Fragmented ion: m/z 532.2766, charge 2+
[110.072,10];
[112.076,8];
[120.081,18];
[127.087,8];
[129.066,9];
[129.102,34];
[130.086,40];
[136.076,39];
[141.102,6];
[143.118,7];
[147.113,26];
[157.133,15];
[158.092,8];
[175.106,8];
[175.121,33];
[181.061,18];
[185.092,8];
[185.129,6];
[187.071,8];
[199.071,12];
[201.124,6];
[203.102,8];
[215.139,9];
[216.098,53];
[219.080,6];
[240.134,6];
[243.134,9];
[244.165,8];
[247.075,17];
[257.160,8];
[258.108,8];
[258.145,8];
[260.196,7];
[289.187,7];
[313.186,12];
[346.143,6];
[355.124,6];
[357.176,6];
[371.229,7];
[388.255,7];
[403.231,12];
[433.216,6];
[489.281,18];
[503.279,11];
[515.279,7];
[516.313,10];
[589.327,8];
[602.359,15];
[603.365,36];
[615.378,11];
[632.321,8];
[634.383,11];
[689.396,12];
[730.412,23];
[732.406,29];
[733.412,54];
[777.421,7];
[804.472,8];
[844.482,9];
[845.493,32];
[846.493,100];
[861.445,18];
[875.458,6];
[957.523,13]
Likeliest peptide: TTMDVINAAK
Match confidence: 0.99
Competing matches: none in contention
Formula: C44H78N12O16S | Matched intensity: 21% | Cleavages seen: 7 of 9 | Observed mass: 1062.539 Da | Order not fixed by the main ion series: none
Peak annotations: 129.102: y1-H2O, 130.086: y1-NH3, 147.113: y1, 175.106: a2, 185.092: b2-H2O, 201.124: y2-NH3, 203.102: b2, 289.187: y3, 403.231: y4, 516.313: y5, 615.378: y6, 730.412: y7, 861.445: y8

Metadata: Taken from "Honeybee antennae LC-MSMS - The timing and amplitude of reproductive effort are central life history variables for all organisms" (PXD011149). The biological material was derived from Apis mellifera. Peptides were produced with trypsin as the protease. The instrument was Q Exactive.